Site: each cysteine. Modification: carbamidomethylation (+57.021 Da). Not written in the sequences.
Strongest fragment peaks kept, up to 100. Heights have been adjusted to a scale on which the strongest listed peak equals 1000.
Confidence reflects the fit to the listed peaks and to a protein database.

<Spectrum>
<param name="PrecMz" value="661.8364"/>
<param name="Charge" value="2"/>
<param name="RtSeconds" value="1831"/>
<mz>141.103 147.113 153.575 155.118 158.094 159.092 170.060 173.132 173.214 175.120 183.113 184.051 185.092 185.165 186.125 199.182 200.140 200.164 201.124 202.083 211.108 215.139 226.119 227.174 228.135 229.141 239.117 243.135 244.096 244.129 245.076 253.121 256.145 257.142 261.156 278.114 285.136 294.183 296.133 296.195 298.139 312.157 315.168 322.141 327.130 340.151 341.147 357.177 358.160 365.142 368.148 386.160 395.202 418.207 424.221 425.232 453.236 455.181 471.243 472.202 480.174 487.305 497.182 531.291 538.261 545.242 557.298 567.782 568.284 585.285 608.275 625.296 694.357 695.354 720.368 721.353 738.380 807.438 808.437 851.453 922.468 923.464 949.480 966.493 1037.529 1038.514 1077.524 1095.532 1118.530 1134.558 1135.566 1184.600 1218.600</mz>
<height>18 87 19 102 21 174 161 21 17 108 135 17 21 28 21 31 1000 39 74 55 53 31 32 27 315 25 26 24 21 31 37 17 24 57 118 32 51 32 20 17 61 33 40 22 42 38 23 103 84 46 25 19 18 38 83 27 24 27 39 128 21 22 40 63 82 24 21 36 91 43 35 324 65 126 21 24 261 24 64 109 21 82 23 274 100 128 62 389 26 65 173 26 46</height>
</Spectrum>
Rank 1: NLEDIISNYNK (0.99)
Calculated mass: 1321.6514 Da
Precursor mass error: +5.2 ppm
Bond coverage: 9 of 10
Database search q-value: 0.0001
Measured neutral mass: 1321.658 Da
Identified fragments: a2 = 200.14 | y9 = 1095.53 | y5 = 625.30 | b2 = 228.14 | y8 = 966.49 | y6 = 738.38 | internal IS-18 = 183.11 | b4 = 472.20 | y2 = 261.16 | y7 = 851.45 | b3 = 357.18 | y1 = 147.11 | internal LED = 358.16 | y3 = 424.22 | y4 = 538.26 | internal IS = 201.12 | y9-18 = 1077.52 | internal SN = 202.08 | b2-17 = 211.11 | b5 = 585.29 | internal ISN = 315.17 | internal LEDI = 471.24 | b3-17 = 340.15 | internal ED = 245.08 | y5-17 = 608.28 | internal NY = 278.11 | internal II-28 = 199.18 | internal LE-28 = 215.14 | y2-17 = 244.13 | b4-17 = 455.18 | internal II = 227.17 | y6-17 = 721.35 | internal LE = 243.14 | y6-18 = 720.37
Probable second peptide in the scan: WPNDLYLQDR, 2+, precursor 660.33. Ions: y1 = 175.12 | y3 = 418.21 | y4 = 531.29 | y5 = 694.36 | y6 = 807.44 | y7 = 922.47

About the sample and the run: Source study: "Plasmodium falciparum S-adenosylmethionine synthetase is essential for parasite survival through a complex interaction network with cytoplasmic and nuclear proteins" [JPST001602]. Biotin labelling (50 µM); streptavidin bead enrichment; SP3 tryptic digestion; nanoLC on HSS-T3 C18 with a 40-min gradient; Orbitrap Exploris 480 positive-mode DDA Top10; label-free quantification in MaxQuant; three technical replicates. Protease used: trypsin. MS2 fragmentation method: HCD.